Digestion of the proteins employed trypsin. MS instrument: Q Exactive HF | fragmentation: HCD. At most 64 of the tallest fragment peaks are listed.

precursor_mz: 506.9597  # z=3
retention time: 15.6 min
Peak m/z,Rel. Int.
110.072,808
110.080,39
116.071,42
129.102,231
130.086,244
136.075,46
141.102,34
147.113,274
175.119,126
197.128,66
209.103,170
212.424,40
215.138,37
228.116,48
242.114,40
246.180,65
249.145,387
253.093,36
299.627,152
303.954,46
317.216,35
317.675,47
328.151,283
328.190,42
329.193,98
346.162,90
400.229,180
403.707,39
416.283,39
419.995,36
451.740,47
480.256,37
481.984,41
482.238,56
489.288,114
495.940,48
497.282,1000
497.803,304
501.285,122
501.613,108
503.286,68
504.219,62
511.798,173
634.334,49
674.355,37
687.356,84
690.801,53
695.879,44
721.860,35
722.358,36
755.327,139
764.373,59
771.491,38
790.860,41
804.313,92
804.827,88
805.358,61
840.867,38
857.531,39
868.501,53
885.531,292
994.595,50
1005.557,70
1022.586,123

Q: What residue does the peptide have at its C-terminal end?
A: Arginine (R)

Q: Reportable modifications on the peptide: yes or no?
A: Negative.

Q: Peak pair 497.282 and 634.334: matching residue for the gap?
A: For a gap of 137.052, the match is histidine (H), with residue mass 137.059.

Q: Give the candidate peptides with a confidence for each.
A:
1. KLRPLYNHPAGPR	99%

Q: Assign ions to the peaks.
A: {"y5": 497.282, "immonium H": 110.072, "y5++": 249.145, "b7": 885.531, "y4": 400.229, "b8++": 511.798, "y1": 175.119, "b8": 1022.586, "parent-NH3+++": 501.285, "y3": 329.193, "b8-NH3": 1005.557, "b8-NH3++": 503.286, "b7-NH3": 868.501, "a8": 994.595, "y6": 634.334, "y6++": 317.675, "immonium Y": 136.075, "y12++": 695.879, "a7": 857.531, "b6": 771.491, "y5-NH3": 480.256, "internal-PLYNHP": 722.358}

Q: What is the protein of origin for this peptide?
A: Mitochondrial pyruvate carrier 2 (Mpc2, Q9D023), residues 27 to 39.

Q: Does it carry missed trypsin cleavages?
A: The enzyme failed to cut after K1, giving a count of 1.

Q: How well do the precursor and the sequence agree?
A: The expected m/z is 506.9599, making the error -0.4 ppm.

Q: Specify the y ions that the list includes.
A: y1, y3, y4, y5, y6 and y12.